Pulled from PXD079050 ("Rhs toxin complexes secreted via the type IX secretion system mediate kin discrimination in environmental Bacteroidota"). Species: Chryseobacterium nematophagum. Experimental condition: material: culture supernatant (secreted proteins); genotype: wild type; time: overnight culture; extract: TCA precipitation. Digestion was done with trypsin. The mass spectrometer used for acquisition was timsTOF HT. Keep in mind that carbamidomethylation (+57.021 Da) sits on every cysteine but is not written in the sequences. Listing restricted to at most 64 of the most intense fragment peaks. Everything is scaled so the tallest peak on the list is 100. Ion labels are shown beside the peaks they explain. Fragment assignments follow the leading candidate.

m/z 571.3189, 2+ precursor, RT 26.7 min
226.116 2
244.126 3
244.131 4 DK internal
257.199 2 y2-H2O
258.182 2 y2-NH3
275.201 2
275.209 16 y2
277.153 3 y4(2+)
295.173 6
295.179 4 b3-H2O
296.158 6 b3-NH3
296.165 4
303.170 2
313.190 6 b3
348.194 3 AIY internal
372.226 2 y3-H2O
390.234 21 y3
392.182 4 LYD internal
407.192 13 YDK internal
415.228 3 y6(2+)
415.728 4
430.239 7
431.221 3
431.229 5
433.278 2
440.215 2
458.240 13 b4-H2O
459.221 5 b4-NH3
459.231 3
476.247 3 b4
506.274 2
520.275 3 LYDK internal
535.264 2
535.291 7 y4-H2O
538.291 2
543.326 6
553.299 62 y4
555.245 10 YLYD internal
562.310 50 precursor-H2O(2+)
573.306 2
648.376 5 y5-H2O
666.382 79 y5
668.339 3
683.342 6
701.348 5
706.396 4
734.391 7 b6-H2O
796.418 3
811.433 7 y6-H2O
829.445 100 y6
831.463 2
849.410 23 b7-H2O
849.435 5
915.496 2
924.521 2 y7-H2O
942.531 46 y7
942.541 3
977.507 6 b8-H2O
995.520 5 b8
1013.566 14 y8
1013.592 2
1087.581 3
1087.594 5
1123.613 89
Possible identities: {"QAIYLYDKK": "firm, 99%"}
Modified residues: none; Formula: C54H84N12O15; Monoisotopic mass: 1140.6179 Da; Backbone bonds with an ion: 8 of 8; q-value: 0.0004; Specificity: one end was not made by the enzyme